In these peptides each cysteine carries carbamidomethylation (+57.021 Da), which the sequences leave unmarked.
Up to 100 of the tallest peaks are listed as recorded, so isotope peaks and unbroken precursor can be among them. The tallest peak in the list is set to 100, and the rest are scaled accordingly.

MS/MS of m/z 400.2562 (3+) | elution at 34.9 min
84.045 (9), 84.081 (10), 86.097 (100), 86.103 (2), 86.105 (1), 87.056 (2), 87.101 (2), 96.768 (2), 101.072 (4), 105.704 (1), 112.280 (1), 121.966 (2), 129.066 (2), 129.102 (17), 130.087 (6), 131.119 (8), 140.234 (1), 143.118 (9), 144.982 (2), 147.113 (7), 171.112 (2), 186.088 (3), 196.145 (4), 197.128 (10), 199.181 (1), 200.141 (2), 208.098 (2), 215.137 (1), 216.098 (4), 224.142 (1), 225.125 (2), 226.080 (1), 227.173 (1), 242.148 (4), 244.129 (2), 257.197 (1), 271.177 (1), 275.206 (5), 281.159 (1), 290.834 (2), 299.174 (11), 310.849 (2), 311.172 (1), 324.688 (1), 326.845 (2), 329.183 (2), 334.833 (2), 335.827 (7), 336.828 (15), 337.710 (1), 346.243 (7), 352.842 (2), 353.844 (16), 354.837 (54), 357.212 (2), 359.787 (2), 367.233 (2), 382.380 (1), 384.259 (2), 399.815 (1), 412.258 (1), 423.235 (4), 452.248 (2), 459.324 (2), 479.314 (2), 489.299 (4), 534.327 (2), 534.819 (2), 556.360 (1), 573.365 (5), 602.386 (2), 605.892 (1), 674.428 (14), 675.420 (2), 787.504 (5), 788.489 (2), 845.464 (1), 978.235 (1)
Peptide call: IQGLITNLAKK
Conf.: 0.99
Mods: none | Formula: C54H99N15O15 | Monoisotopic mass: 1197.7445 Da | Error: +1.9 ppm | Bond coverage: 9 of 10 | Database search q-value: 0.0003 | Neutral mass: 1197.747 Da | Order taken from the database: I1-Q2
Annotation:
immonium Q-NH3 84.045
immonium K-NH3 84.081
immonium L/I 86.097
immonium N 87.056
immonium Q 101.072
y1-H2O 129.102
y1-NH3 130.087
int(GL-CO) 143.118
y1 147.113
int(GL) 171.112
int(QG) 186.088
int(IT-H2O) 197.128
int(LI-CO) 199.181
int(IT) 215.137
int(TN) 216.098
b2-H2O 224.142
b2-NH3 225.125
int(LI) 227.173
b2 242.148
y2-H2O 257.197
a3 271.177
y2 275.206
b3-H2O 281.159
b3 299.174
int(ITN-H2O) 311.172
int(ITN) 329.183
y6^2+ 337.710
y3 346.243
a4 384.259
b4 412.258
y4 459.324
y9^2+ 479.314
y10-H2O^2+ 534.327
y10-NH3^2+ 534.819
y5 573.365
y6 674.428
y7 787.504

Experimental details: Origin (species): Rattus norvegicus. Experimental condition: treatment: vehicle (DMSO); dose: 0 µM (1% DMSO); time: 24 h. The peptides come from proteins digested with trypsin. The mass spectrometer was Q Exactive.